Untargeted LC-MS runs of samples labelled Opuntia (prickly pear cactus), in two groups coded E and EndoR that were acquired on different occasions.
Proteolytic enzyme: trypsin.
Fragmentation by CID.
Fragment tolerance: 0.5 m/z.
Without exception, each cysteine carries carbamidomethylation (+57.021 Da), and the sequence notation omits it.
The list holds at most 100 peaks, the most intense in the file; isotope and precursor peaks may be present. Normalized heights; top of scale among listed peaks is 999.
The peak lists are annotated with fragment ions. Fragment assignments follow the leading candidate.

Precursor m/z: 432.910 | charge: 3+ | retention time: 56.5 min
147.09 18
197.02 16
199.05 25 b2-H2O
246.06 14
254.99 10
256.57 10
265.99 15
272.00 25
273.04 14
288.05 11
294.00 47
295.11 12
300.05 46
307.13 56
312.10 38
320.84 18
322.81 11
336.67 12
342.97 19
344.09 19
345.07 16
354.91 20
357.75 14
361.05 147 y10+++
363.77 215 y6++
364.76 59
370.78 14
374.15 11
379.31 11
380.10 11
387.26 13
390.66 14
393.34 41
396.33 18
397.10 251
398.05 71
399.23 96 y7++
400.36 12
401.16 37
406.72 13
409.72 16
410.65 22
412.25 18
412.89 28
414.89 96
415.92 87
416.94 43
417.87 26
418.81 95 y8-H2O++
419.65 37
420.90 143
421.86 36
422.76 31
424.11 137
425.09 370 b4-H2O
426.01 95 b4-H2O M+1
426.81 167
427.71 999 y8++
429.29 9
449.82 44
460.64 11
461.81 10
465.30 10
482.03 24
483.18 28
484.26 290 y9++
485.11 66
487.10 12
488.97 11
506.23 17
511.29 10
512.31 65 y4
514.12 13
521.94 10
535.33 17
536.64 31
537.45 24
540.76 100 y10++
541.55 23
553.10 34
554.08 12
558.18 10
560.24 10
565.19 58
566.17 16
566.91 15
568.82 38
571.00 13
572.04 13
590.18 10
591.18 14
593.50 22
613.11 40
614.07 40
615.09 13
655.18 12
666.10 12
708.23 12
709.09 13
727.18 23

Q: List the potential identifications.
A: ESLLGALTEHVK
Certainty: 0.99

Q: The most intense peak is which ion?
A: m/z 427.71 is identified as y8++, representing the last 8 residues (GALTEHVK), charge 2+.

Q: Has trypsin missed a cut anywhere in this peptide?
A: None.